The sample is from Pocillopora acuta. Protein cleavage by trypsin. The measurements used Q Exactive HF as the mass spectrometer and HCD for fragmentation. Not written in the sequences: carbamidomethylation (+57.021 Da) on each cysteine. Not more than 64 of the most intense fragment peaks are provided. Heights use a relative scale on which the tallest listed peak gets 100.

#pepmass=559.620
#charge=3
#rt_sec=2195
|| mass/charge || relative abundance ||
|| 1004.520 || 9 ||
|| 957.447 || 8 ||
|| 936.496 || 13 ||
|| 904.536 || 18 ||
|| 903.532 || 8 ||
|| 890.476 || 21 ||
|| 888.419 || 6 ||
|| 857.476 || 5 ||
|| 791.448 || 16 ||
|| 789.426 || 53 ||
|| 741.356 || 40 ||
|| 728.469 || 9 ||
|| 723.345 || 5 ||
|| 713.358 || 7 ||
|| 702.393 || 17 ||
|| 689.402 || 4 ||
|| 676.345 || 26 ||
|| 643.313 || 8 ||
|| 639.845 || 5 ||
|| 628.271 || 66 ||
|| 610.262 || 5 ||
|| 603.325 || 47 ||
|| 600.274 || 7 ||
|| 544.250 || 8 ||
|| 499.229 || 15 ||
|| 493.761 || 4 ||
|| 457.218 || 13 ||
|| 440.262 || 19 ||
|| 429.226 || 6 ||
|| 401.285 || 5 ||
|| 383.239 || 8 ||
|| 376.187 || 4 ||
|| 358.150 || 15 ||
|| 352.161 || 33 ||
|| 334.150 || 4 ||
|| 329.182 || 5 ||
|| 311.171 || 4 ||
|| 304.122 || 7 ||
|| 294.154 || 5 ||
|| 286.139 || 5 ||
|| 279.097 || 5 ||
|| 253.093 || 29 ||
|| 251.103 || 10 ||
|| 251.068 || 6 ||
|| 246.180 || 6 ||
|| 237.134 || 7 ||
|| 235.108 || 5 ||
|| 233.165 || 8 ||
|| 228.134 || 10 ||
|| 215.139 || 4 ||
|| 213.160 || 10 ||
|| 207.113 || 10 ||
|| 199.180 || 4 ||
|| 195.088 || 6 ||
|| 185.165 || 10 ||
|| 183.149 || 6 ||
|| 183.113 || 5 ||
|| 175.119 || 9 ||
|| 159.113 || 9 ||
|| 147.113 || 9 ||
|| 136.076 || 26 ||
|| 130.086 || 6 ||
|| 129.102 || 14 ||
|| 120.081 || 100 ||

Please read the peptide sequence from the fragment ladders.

From precursor m/z 559.620 and charge 3+, the neutral mass comes to 1675.838 Da.

Beginning at water plus a proton (19.018), read the y ions from the C-terminus:
y1 147.113: +128.095 = K
y2 246.180: +99.067 = V
y3 383.239: +137.059 = H
y4 440.262: +57.023 = G
y5 603.325: +163.063 = Y
y6 702.393: +99.068 = V
y7 789.426: +87.033 = S
y8 936.496: +147.070 = F
What is left from the last y ion to MH+: 740.35 = a gap of unknown composition

b series, read from the N-terminus, starting from a proton (1.007):
b2 253.093: +252.086 = a gap that could be D + H
b3 352.161: +99.068 = V
b4 499.229: +147.068 = F
b5 628.271: +129.042 = E
b6 741.356: +113.085 = L/I
b7 888.419: +147.063 = F

So far the sequence reads <252.086>VFELFSVYGHVK, with masses in place of the unread parts. Any L could be I.

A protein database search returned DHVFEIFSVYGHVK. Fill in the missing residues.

DH weighs 252.086, for the gap of 252.086.
Calculated mass 1675.836 Da; observed 1675.838 Da.

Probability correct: 99%
Fragment annotation: 120.08 [imm(F)] | 129.10 [y1-H2O] | 130.09 [y1-NH3] | 136.08 [imm(Y)] | 147.11 [y1] | 195.09 [GH internal] | 207.11 [FS-CO internal] | 235.11 [FS internal] | 237.13 [HV internal] | 246.18 [y2] | 253.09 [b2] | 294.15 [GHV internal] | 334.15 [b3-H2O] | 352.16 [b3] | 358.15 [YGH internal] | 376.19 [VFE internal] | 383.24 [y3] | 440.26 [y4] | 457.22 [VYGH internal] | 499.23 [b4] | 600.27 [a5] | 603.33 [y5] | 610.26 [b5-H2O] | 628.27 [b5] | 702.39 [y6] | 713.36 [a6] | 723.35 [b6-H2O] | 741.36 [b6] | 789.43 [y7] | 888.42 [b7] | 936.50 [y8] | 957.45 [b8-H2O]